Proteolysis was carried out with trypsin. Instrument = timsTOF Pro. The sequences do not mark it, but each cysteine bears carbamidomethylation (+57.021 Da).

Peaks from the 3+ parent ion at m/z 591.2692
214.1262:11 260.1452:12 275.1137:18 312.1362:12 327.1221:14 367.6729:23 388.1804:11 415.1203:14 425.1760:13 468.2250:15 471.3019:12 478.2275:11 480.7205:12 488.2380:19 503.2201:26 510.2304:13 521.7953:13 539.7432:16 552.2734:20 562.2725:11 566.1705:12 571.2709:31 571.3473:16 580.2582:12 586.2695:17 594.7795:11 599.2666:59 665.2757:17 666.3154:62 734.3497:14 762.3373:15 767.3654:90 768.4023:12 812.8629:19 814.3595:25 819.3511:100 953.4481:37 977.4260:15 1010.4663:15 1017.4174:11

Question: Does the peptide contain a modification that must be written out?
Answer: No, there is none to report.

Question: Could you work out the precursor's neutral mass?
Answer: 1770.786 Da, where the mass equals 3 times (m/z − 1.00728).

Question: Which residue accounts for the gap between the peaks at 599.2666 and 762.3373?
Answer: It works out to 163.0707, which fits tyrosine (Y) (residue mass 163.0633).

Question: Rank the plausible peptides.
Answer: GRPCQYGWTNFETR (99%)

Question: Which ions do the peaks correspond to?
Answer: 214.1262 [b2]; 388.1804 [y3-NH3]; 468.2250 [y7-H2O^2+]; 503.2201 [b8^2+]; 552.2734 [y4]; 571.2709 [a5]; 599.2666 [b5]; 666.3154 [y5]; 762.3373 [b6]; 767.3654 [y6]; 819.3511 [b7]; 953.4481 [y7]; 1010.4663 [y8]

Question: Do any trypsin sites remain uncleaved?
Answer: No missed cleavages.